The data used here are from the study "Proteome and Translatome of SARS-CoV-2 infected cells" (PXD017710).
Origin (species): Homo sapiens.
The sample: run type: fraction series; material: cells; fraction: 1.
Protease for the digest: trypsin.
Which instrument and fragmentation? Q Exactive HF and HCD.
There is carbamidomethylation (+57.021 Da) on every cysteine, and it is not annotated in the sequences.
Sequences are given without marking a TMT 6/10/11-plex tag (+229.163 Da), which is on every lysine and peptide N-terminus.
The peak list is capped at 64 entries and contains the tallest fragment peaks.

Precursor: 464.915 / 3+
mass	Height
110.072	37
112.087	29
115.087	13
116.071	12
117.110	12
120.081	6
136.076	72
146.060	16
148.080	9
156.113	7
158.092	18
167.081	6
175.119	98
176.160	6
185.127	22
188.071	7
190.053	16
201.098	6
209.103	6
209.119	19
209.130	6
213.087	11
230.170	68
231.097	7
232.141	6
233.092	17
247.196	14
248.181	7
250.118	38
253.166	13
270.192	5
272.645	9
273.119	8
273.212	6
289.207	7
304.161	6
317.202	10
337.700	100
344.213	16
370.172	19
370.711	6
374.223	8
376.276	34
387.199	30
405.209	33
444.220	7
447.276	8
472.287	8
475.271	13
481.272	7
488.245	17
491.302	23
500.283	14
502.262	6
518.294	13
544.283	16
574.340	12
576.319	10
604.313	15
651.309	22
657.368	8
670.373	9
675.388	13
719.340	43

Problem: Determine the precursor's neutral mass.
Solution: 1391.723 Da, which is the difference m/z − 1.00728 multiplied by 3.

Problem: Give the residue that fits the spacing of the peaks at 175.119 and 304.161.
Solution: The peaks are 129.042 apart, matching glutamate (E) with residue mass 129.043.

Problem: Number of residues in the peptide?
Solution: Residues: 10.

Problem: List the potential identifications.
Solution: SGTEDLRTER - near certain, 99%

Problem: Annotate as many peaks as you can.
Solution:
112.09  immonium R-NH3
158.09  y1-NH3
175.12  y1
230.17  intact tag
272.65  y4-NH3++
289.21  a1
304.16  y2
317.20  b1
337.70  y5++
374.22  b2
387.20  y3-H2O
405.21  y3
447.28  a3
475.27  b3
500.28  int(LRTE)
544.28  y4-NH3
576.32  a4
604.31  b4
657.37  y5-NH3
719.34  b5

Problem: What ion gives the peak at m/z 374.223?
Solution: The peak at m/z 374.223 comes from b2, that is, the first 2 residues (SG), charge 1+.

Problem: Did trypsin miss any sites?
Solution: Missed sites: 1, after R7.

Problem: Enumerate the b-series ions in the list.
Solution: b1, b2, b3, b4 and b5.